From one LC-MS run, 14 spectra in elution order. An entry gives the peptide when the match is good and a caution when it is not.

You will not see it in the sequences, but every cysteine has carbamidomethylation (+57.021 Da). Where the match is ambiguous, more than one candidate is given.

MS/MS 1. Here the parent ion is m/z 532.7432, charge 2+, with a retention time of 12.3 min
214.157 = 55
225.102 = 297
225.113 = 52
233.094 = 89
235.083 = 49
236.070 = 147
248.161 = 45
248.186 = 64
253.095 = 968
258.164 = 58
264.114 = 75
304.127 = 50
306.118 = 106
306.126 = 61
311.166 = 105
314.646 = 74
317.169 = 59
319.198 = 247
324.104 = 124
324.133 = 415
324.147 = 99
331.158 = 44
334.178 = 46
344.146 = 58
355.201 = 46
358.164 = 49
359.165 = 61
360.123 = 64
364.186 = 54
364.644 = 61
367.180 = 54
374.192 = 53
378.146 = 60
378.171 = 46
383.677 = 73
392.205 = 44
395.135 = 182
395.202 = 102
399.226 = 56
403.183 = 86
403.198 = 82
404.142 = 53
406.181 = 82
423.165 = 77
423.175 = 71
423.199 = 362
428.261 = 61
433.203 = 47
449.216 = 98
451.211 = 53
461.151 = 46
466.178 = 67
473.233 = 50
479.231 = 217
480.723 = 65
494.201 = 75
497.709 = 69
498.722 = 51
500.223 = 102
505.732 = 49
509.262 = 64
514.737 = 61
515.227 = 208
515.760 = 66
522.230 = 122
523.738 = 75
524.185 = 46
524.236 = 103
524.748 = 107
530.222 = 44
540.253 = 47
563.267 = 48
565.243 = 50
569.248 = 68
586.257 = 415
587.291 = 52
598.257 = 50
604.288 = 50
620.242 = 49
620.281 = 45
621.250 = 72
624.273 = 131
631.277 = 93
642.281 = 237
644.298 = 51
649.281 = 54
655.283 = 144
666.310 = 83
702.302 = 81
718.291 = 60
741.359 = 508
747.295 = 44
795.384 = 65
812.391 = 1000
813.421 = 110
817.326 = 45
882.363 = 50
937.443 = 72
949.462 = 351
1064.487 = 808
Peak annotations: 225.102 [a2] | 235.083 [b2-H2O] | 248.161 [y2] | 253.095 [b2] | 306.118 [b3-H2O] | 319.198 [y3] | 324.104 [int. YC] | 324.133 [b3] | 334.178 [int. AVY] | 364.644 [b6-H2O++] | 395.202 [a4] | 423.199 [b4] | 479.231 [y4] | 523.738 [precursor-H2O++] | 524.236 [precursor-NH3++] | 586.257 [b5] | 624.273 [y5-H2O] | 642.281 [y5] | 741.359 [y6] | 795.384 [y7-NH3] | 812.391 [y7] | 817.326 [b7] | 949.462 [y8] | 1064.487 [precursor]
ID: DHAVYCATK
Match probability: 0.99

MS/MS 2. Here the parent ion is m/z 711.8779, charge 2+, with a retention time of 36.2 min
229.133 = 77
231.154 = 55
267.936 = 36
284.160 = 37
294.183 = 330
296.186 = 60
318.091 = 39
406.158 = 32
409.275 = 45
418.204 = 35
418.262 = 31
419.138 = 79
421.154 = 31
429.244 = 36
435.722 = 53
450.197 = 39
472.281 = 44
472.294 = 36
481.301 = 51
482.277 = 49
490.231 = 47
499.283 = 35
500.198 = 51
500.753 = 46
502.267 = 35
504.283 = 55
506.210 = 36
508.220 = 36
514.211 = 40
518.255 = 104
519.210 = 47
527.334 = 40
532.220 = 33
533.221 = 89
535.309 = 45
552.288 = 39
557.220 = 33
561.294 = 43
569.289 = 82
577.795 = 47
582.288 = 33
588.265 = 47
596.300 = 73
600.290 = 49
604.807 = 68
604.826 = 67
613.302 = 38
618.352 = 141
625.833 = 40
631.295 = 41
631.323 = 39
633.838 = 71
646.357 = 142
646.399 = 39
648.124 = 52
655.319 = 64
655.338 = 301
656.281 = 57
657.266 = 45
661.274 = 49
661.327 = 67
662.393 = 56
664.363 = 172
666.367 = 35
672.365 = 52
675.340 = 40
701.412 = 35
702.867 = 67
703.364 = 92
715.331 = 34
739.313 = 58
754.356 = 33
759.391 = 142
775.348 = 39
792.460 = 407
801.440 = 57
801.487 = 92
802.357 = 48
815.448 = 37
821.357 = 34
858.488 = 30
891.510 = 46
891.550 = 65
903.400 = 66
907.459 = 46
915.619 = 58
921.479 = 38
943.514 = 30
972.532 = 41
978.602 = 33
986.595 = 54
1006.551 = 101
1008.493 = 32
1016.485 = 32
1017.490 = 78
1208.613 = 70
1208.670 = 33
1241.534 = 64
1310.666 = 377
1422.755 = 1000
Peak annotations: 284.160 [b3-H2O] | 294.183 [y2] | 318.091 [int. SDD] | 419.138 [int. TSDD] | 435.722 [b8-H2O++] | 499.283 [int. KEQI] | 514.211 [b5-H2O] | 532.220 [b5] | 552.288 [y9-H2O++] | 561.294 [y9++] | 596.300 [y10-NH3++] | 604.807 [y10++] | 631.295 [b6] | 646.357 [y5-H2O] | 655.338 [y11++] | 664.363 [y5] | 702.867 [precursor-H2O++] | 703.364 [precursor-NH3++] | 759.391 [b7] | 792.460 [y6] | 1006.551 [y8] | 1016.485 [b9] | 1208.613 [y10]
ID: LTSDDVKEQIFK
Match probability: 0.99

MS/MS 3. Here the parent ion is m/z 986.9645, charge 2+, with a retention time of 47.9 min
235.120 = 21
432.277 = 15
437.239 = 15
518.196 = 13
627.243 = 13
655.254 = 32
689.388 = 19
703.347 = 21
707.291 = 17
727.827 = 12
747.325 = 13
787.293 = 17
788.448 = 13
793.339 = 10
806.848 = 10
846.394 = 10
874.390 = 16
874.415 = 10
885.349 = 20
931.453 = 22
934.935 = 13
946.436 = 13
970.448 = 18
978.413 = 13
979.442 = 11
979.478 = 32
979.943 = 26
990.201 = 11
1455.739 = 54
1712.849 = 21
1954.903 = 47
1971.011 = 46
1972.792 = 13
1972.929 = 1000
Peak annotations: 432.277 [y4] | 518.196 [b4] | 655.254 [b5] | 689.388 [y6] | 707.291 [b11++] | 788.448 [y7] | 885.349 [b7] | 1455.739 [y12] | 1712.849 [y14] | 1972.929 [precursor]
ID: MEQEHMVNWVEQSVVK
Match probability: 0.90

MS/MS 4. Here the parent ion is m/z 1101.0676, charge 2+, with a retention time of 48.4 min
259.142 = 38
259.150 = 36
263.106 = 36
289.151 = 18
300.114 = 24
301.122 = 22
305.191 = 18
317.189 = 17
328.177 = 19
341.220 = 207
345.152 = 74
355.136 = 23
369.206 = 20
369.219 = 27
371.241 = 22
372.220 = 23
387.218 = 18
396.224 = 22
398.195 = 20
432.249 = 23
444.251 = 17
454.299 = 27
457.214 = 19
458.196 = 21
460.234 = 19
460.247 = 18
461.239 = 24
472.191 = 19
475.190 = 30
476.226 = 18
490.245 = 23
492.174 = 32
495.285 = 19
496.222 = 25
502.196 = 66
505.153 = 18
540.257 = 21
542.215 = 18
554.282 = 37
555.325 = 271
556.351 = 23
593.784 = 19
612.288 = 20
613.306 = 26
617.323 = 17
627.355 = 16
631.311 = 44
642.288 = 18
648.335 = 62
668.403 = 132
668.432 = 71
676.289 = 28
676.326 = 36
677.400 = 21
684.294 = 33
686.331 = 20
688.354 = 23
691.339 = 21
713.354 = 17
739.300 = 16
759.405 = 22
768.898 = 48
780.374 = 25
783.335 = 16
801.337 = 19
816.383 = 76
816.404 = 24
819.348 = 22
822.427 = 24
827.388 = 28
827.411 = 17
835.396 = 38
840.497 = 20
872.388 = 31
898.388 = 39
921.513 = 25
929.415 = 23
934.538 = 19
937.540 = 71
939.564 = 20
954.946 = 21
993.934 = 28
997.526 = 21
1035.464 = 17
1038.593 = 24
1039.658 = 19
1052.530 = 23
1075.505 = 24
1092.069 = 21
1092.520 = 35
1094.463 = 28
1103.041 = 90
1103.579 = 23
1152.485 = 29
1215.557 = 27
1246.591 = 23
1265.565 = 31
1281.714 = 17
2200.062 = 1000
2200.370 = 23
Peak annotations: 371.241 [y3] | 460.234 [b5] | 555.325 [y5] | 668.403 [y6] | 768.898 [y14-NH3++] | 816.383 [b8-H2O] | 840.497 [y8] | 937.540 [y9] | 1035.464 [b10] | 1038.593 [y10] | 1092.069 [precursor-H2O++] | 1246.591 [b12-H2O]
ID: SATTVTSWSNQTPTALPSVPR
Match probability: 0.90

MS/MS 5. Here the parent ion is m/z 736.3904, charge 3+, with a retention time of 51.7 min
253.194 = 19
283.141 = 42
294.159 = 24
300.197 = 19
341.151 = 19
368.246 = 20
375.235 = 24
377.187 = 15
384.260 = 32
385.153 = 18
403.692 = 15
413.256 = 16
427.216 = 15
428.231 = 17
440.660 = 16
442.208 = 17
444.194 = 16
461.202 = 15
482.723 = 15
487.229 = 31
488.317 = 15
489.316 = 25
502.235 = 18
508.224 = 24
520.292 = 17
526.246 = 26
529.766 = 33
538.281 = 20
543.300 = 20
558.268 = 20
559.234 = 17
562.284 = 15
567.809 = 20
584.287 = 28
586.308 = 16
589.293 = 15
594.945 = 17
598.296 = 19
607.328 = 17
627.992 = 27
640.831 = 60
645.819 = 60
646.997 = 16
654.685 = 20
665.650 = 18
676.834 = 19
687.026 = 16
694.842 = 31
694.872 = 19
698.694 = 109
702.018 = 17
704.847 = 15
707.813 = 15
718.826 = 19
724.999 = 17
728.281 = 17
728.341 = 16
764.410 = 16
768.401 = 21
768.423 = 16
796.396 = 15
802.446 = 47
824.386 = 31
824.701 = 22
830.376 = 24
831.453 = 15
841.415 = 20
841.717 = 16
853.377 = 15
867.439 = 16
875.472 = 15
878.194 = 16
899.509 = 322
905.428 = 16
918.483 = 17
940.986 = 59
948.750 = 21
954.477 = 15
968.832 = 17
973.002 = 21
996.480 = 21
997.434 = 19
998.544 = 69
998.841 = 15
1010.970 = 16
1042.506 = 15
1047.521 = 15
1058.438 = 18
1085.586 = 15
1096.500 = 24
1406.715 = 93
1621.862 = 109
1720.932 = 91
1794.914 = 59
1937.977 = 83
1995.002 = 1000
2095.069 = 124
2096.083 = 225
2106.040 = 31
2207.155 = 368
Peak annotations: 375.235 [y3] | 428.231 [int. WQI] | 487.229 [b5] | 488.317 [y4] | 543.300 [y8++] | 586.308 [b6] | 645.819 [b12-H2O++] | 694.842 [b13-NH3++] | 694.872 [y11-H2O++] | 698.694 [y18+++] | 796.396 [b14++] | 802.446 [y6] | 899.509 [y7] | 940.986 [y15++] | 1047.521 [y18++] | 1085.586 [y8] | 1406.715 [y11] | 1621.862 [y13] | 1720.932 [y14] | 1937.977 [y16] | 1995.002 [y17] | 2207.155 [precursor]
ID: IVGGCVSKPHSWPWQISLR
Match probability: 0.99

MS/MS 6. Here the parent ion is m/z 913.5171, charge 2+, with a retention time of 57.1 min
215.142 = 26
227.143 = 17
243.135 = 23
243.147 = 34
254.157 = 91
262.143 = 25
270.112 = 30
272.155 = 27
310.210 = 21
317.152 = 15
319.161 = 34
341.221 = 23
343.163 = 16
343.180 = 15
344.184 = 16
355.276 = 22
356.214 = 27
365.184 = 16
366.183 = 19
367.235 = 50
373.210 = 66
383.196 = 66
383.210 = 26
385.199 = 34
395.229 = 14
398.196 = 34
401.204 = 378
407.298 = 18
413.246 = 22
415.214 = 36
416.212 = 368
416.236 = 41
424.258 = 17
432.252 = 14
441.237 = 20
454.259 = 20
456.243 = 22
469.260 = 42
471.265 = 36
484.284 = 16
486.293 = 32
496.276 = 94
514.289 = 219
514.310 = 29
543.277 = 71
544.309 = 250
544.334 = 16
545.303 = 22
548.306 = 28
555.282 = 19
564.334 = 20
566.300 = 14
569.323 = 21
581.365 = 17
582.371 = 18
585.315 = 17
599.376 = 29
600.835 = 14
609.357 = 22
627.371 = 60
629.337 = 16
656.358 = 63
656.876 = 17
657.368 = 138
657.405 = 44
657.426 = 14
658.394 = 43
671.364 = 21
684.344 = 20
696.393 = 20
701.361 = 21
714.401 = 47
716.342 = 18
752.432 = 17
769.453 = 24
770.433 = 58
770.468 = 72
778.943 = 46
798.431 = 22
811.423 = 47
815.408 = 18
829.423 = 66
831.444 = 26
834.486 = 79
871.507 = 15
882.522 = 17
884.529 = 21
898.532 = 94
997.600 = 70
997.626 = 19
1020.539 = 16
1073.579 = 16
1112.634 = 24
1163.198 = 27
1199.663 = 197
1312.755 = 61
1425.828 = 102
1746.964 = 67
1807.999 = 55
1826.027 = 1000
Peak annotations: 243.135 [int. IE] | 262.143 [y2] | 319.161 [y3] | 341.221 [int. VQL] | 343.163 [int. DVQ] | 344.184 [int. TIE] | 373.210 [a4] | 383.196 [b4-H2O] | 398.196 [y4-H2O] | 401.204 [b4] | 416.212 [y4] | 456.243 [int. DVQL] | 486.293 [a5] | 496.276 [b5-H2O] | 514.289 [b5] | 544.309 [y5] | 548.306 [y10-NH3++] | 599.376 [a6] | 609.357 [b6-H2O] | 627.371 [b6] | 656.876 [y12++] | 657.405 [y6] | 696.393 [b7-H2O] | 714.401 [b7] | 770.468 [y7] | 811.423 [b8-H2O] | 829.423 [b8] | 831.444 [b16-H2O++] | 834.486 [y15++] | 898.532 [y8] | 997.600 [y9] | 1112.634 [y10] | 1199.663 [y11] | 1312.755 [y12] | 1425.828 [y13] | 1826.027 [precursor]
ID: GTIEILSDVQLIKPGDK
Match probability: 0.99

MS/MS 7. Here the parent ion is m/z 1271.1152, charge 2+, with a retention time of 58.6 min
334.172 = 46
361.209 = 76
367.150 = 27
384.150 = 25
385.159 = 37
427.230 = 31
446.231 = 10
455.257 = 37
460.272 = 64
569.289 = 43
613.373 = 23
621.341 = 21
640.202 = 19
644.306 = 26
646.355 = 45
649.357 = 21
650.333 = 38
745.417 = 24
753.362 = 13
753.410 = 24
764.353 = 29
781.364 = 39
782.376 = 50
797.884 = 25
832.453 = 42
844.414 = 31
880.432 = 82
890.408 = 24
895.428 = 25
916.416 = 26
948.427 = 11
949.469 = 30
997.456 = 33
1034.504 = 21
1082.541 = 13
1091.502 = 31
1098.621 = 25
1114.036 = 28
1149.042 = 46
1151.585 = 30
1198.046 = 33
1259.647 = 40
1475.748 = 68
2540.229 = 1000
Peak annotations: 334.172 [int. VAY] | 361.209 [y3] | 460.272 [y4] | 644.306 [b5] | 646.355 [y5] | 745.417 [y6] | 781.364 [b6] | 797.884 [b14++] | 832.453 [y7] | 880.432 [b7] | 890.408 [b16-NH3++] | 949.469 [y17++] | 1034.504 [y9] | 1082.541 [b19-NH3++]
ID: FVAYYHVGKDEVVSDSVWVDVK
Match probability: 0.90

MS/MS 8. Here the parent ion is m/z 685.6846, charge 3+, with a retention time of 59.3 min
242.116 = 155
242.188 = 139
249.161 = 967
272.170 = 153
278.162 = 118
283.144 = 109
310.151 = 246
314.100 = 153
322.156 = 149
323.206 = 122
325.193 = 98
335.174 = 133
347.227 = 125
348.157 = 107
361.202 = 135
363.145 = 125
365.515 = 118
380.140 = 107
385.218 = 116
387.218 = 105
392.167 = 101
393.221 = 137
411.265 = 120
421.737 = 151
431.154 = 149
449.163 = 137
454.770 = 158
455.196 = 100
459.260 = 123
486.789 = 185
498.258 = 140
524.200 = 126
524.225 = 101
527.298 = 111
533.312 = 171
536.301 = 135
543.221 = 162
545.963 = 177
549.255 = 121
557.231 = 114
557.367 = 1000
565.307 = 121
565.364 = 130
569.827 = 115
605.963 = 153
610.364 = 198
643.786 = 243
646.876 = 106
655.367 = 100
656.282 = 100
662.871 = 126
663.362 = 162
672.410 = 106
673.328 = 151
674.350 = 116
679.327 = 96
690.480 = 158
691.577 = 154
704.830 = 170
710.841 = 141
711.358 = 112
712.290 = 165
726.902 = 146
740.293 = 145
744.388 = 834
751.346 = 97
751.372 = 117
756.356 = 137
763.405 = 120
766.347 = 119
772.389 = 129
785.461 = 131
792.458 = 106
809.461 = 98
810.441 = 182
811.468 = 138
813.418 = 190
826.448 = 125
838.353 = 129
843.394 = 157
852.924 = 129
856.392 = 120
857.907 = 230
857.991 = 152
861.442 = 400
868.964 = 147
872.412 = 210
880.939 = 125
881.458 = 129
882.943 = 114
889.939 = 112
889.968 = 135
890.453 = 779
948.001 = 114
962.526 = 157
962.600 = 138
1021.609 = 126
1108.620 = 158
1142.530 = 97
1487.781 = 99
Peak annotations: 242.188 [y2-H2O] | 249.161 [a2] | 347.227 [y3] | 454.770 [y8++] | 455.196 [int. GSFY] | 557.367 [y5] | 655.367 [y6-NH3] | 662.871 [y12++] | 744.388 [y13++] | 809.461 [y7] | 852.924 [y15-NH3++] | 861.442 [y15++] | 880.939 [y16-H2O++] | 889.939 [y16++] | 1021.609 [y9] | 1108.620 [y10] | 1487.781 [y13]
ID: YLGSFYTDSLVHDPLSLK
Match probability: 0.99

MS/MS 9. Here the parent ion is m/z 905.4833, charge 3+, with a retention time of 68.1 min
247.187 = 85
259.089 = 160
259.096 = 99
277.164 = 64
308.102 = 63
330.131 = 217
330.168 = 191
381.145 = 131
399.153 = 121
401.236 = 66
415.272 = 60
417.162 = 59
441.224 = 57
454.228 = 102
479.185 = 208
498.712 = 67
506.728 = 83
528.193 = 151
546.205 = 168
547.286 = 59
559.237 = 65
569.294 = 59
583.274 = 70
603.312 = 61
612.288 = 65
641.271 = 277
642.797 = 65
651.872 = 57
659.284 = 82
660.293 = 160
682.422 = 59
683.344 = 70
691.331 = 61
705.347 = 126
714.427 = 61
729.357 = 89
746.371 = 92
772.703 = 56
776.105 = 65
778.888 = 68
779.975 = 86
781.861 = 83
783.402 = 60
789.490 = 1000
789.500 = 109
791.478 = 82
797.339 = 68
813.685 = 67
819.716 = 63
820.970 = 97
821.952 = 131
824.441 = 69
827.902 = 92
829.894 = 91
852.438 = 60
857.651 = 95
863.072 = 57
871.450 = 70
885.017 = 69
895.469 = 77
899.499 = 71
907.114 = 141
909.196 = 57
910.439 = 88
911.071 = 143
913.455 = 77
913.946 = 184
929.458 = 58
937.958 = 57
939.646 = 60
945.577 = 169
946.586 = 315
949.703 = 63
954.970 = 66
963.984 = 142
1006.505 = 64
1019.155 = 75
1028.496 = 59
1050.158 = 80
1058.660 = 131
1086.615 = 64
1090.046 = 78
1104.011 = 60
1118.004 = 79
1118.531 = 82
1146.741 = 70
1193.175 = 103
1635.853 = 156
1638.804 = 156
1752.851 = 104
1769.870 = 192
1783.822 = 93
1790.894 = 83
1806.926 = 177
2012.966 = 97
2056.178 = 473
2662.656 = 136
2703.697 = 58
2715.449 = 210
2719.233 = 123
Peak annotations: 259.089 [b2] | 330.131 [b3] | 330.168 [int. SEL] | 399.153 [b4-H2O] | 417.162 [b4] | 454.228 [int. PQLD] | 528.193 [b5-H2O] | 546.205 [b5] | 583.274 [int. PQLDE] | 641.271 [b6-H2O] | 651.872 [y12++] | 659.284 [b6] | 789.490 [y7] | 820.970 [y15++] | 885.017 [y16++] | 899.499 [precursor-H2O+++] | 913.946 [b17++] | 945.577 [y9] | 954.970 [b18-NH3++] | 1058.660 [y10] | 1193.175 [y22++] | 1638.804 [b15-H2O] | 1752.851 [b16-NH3] | 1769.870 [b16] | 2056.178 [y19]
ID: EEASELSSLKPQLDELGVPLYAVVK
Match probability: 0.99

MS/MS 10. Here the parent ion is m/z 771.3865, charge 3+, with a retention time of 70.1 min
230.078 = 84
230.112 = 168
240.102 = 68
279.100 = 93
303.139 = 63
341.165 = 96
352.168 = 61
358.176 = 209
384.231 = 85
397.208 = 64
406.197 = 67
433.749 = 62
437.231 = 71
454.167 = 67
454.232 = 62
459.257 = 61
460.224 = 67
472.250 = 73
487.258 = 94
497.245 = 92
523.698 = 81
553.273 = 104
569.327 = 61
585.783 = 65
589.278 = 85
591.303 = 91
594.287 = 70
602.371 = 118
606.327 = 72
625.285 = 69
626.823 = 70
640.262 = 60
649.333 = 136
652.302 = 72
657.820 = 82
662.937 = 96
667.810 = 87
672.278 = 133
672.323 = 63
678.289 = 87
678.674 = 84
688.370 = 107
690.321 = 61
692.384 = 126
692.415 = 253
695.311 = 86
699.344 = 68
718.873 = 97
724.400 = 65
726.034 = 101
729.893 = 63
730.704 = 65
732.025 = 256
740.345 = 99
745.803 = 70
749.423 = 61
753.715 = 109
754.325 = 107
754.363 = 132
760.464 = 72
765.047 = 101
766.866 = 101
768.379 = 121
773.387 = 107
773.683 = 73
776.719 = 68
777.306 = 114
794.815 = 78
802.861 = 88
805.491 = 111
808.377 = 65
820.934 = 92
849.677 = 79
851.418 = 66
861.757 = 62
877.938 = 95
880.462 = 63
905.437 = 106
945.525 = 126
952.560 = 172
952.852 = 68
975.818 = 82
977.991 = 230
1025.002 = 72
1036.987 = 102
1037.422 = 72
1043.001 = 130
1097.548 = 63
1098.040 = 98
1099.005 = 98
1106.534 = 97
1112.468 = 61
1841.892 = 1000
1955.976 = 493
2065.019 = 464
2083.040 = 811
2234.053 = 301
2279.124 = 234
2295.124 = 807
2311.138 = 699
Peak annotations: 230.112 [b2] | 358.176 [b3] | 454.167 [int. SNDH] | 454.232 [b4-NH3] | 672.278 [b11-NH3++] | 672.323 [b6] | 692.415 [y5] | 754.325 [b12++] | 805.491 [y6] | 877.938 [y13++] | 952.560 [y7] | 977.991 [y15++] | 1097.548 [y17-NH3++] | 1098.040 [y17-NH3++ isotope] | 1841.892 [y14] | 2065.019 [y16-H2O] | 2083.040 [y16]
ID: TQQLSNDHICYFLYQILR
Match probability: 0.90

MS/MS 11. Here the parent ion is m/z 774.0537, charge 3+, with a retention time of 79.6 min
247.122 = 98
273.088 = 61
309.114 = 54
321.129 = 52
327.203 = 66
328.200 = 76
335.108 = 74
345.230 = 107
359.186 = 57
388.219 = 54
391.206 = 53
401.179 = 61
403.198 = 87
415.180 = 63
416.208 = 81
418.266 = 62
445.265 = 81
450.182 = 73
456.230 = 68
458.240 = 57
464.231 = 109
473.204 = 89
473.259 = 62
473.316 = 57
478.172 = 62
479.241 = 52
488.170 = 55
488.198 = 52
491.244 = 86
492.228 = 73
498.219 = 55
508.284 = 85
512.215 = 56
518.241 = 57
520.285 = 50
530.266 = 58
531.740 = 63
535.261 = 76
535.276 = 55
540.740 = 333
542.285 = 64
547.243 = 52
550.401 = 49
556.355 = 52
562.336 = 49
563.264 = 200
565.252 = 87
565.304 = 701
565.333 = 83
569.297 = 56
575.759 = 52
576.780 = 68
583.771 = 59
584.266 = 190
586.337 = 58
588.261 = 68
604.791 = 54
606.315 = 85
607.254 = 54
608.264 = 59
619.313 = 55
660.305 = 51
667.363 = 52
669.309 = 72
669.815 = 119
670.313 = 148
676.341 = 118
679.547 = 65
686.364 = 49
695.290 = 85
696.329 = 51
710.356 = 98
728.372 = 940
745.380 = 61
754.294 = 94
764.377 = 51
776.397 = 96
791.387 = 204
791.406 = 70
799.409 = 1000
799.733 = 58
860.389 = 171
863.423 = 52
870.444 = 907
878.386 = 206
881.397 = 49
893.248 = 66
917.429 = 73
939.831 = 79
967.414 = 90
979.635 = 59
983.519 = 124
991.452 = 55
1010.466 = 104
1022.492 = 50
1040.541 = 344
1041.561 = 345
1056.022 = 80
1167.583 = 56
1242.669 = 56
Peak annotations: 328.200 [y3-NH3] | 345.230 [y3] | 403.198 [int. MASL] | 450.182 [int. AACF] | 492.228 [int. ACFL] | 508.284 [y4] | 563.264 [b5] | 565.304 [y5] | 676.341 [b6] | 728.372 [y6] | 791.387 [b7] | 799.409 [y7] | 860.389 [b8-H2O] | 870.444 [y8] | 983.519 [y9] | 991.452 [b9-H2O] | 1040.541 [y10]
ID: LAACFLDSMASLGLAAYGYGIR
Match probability: 0.99

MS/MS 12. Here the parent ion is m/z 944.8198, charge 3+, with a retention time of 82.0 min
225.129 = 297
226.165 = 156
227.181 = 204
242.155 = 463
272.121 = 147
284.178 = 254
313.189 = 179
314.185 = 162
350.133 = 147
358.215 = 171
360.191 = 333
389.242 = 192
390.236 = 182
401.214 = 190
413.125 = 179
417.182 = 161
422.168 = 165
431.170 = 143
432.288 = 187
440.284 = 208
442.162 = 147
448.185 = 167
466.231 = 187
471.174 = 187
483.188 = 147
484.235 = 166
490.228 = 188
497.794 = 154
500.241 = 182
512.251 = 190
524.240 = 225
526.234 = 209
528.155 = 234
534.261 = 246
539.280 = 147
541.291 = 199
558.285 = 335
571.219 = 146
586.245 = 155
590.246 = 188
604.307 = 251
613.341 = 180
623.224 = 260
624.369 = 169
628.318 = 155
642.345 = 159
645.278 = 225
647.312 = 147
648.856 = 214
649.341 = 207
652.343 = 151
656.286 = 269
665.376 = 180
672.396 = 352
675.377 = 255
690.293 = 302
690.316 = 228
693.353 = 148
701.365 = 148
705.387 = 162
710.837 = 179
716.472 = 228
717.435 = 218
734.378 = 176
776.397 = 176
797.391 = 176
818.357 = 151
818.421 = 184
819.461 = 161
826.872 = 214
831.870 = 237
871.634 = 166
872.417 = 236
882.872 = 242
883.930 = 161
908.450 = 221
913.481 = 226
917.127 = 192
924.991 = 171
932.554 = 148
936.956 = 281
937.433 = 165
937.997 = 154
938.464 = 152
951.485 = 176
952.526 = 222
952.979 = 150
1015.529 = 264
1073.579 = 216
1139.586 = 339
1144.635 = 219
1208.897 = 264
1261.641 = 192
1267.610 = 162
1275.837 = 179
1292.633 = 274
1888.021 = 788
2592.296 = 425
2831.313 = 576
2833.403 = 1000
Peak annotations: 313.189 [b3] | 389.242 [y3] | 484.235 [y8-NH3++] | 647.312 [y5] | 648.856 [y11++] | 690.316 [b6] | 705.387 [y12++] | 951.485 [y16++] | 1015.529 [y17++]
ID: LQADDFLQDYTLLVNVIHSEELEK
Match probability: 0.90

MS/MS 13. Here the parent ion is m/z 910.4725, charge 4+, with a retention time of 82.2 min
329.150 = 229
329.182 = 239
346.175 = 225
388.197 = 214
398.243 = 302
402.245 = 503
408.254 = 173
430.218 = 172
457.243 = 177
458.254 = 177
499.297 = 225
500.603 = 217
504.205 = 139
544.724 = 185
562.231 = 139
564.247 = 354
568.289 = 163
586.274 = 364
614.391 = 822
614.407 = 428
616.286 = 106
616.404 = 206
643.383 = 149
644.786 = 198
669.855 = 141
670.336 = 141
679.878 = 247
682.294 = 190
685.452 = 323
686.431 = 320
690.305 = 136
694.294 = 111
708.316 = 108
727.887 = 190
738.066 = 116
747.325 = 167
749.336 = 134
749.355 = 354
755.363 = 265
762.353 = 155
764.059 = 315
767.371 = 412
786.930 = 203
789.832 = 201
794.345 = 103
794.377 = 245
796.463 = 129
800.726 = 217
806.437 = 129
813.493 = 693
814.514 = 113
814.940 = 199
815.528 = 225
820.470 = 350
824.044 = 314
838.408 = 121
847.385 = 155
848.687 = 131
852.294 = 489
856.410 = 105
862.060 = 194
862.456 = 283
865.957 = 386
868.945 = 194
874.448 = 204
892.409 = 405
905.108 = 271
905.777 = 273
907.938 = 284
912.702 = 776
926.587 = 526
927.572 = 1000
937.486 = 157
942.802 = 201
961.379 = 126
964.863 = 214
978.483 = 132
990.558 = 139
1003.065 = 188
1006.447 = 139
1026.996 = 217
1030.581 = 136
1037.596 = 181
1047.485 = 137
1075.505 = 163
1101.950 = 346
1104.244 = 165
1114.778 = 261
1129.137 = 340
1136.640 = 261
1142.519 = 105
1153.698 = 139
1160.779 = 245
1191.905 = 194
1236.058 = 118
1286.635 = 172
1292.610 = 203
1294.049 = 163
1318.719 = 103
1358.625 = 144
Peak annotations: 329.182 [b3] | 402.245 [y3] | 457.243 [b4] | 586.274 [b5] | 614.391 [y5] | 749.355 [b6] | 796.463 [y7-NH3] | 813.493 [y7] | 820.470 [y15++] | 926.587 [y8] | 1026.996 [b19-H2O++] | 1104.244 [y30+++] | 1153.698 [y10]
ID: SQIQEYIDYNGGPGVQHIALNTSNIIQAIVNLR
Match probability: 0.90

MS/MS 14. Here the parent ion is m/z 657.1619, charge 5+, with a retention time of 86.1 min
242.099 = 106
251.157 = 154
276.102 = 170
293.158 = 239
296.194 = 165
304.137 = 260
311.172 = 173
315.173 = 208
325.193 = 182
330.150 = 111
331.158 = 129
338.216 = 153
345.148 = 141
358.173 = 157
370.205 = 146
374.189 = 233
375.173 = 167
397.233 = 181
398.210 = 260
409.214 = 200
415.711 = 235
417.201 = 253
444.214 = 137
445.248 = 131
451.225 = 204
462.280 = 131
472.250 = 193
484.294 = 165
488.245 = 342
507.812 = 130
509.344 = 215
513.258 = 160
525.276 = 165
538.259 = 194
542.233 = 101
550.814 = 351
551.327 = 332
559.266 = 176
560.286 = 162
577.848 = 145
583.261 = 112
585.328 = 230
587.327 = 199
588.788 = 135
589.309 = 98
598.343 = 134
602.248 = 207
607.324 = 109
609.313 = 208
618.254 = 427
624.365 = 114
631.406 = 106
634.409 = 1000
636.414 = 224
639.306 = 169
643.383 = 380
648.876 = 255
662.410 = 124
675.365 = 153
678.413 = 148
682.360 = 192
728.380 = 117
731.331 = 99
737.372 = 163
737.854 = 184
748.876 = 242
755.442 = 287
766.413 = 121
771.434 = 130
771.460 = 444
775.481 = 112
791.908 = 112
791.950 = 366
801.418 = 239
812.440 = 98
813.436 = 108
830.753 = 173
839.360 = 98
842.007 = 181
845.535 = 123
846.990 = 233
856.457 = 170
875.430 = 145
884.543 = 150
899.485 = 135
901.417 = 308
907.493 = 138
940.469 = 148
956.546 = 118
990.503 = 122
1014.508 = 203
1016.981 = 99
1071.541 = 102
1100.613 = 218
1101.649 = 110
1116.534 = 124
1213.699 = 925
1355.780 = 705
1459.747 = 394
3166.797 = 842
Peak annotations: 451.225 [int. ELHA] | 550.814 [y9++] | 598.343 [y10-H2O++] | 634.409 [y5] | 771.460 [y6] | 791.908 [b16-H2O++] | 791.950 [y15++] | 884.543 [y7] | 1100.613 [y9] | 1213.699 [y10] | 1355.780 [y12]
ID: TIMGAVGEAVSKIDDLVGGLAALSELHAFKLR
Match probability: 0.60
Competing matches: something unlisted (confidence 0.40)

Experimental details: Enzymatic digestion was performed using trypsin. Tandem mass spectra were obtained on timsTOF Pro.